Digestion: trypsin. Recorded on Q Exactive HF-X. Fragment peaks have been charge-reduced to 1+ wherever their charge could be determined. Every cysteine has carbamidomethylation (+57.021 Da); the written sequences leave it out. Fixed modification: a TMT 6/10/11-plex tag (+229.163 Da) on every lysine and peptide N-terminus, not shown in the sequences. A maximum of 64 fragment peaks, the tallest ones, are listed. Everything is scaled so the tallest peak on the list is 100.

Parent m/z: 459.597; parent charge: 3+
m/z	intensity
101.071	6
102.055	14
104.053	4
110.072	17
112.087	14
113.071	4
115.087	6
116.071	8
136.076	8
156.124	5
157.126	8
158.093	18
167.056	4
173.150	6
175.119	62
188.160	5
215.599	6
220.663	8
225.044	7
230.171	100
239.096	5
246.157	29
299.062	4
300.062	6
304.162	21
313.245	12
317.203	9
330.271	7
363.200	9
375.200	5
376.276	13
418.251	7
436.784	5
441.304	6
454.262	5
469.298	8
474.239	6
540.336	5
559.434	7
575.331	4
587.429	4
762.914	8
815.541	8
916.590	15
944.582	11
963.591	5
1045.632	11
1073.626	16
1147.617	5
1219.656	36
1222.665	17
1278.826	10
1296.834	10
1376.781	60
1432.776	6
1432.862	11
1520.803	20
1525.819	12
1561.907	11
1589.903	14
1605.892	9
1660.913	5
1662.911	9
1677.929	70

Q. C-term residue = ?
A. Arginine [R].

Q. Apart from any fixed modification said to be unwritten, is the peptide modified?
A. No.

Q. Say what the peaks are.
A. 175.12 is y1+ +R, 304.16 is y2+ +E, 587.43 is b1+ +K, 815.54 is b3+ +VE, 944.58 is b4+ +E, 1073.63 is b5+ +E, 158.09 is y1-NH3+, 559.43 is a1+, 916.59 is a4+, 1045.63 is a5+, 1376.78 is parent+, 102.06 is imm(E), 112.09 is imm(R-NH3), 230.17 is cleaved tag

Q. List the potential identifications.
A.
#1 KVEEEER: 95%

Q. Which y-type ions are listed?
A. y1 and y2.

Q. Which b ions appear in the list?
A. b1, b3, b4 and b5.